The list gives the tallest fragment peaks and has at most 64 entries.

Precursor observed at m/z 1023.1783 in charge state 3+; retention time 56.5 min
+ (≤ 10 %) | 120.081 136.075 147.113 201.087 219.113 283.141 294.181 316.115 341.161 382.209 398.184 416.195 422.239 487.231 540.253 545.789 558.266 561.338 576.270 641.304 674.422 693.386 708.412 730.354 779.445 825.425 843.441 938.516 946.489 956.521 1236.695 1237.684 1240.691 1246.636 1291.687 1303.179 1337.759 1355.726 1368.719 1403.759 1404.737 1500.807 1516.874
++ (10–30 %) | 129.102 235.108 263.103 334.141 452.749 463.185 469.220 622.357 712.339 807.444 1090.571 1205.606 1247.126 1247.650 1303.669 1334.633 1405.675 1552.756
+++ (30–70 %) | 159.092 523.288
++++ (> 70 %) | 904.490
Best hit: DFAELSGDELVYDLYTGTGTIAQFVSKK 0.90
Mods: none | Elemental formula: C139H211N31O47 | Precursor error: +1.9 ppm | Share of listed intensity explained: 24% | Bonds covered: 10 of 27 | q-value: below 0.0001 | Protein match: RNA methyltransferase, TrmA family (Celly_0231, F0RH28) | Protein positions: 316-343 | Taxon: Cellulophaga lytica | Measured neutral mass: 3066.513 Da | Order not shown by the fragments: D1-F2, S6-V11, Y12-D13, G17-K27
Peaks accounted for: 120.08 imm(F) | 129.10 y1-H2O+ | 136.08 imm(Y) | 147.11 y1+ | 235.11 a2+ | 263.10 b2+ | 334.14 b3+ | 463.19 b4+ | 558.27 b5-H2O+ | 576.27 b5+ | 807.44 y15++ | 946.49 y17++ | 1236.70 y12+ | 1246.64 y23++ | 1303.18 y24++ | 1337.76 y13+ | 1500.81 y14+

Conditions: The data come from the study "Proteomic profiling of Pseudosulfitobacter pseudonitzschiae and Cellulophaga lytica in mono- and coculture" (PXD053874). Species in the dataset: Cellulophaga lytica and Pseudosulfitobacter pseudonitzschiae. Experimental condition: material: cells from agar colonies; medium: RMAR agar (1.2% agar). Proteins were cut into peptides with trypsin. Instrument = Orbitrap Exploris 480; fragmentation = HCD.